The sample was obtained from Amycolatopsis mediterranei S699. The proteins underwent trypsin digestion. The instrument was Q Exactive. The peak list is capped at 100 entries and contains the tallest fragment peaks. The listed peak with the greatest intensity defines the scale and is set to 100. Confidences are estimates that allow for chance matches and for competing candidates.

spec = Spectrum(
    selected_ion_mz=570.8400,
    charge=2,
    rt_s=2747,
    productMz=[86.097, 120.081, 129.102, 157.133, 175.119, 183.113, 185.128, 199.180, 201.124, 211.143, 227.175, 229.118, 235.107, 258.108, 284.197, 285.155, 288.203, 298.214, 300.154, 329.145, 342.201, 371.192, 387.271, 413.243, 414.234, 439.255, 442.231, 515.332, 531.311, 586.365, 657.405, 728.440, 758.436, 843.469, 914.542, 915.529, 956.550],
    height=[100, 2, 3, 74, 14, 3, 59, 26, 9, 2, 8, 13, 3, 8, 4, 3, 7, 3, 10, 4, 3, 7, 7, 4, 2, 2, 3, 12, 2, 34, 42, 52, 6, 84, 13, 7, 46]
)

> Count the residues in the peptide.
Residue count: 11.

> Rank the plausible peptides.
{"ALLDAAAQVIR": "99%"}

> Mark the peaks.
mz,ion
86.10,immonium L/I
843.47,y8
157.13,a2
185.13,b2
728.44,y7
956.55,y9
657.41,y6
586.37,y5
199.18,internal LL-CO
175.12,y1
229.12,internal LD
515.33,y4
300.15,internal LDA
201.12,internal LD-CO
227.18,internal LL
258.11,internal DAA
387.27,y3
371.19,internal LDAA
288.20,y2
329.15,internal DAAA
413.24,b4
298.21,b3
342.20,internal LLD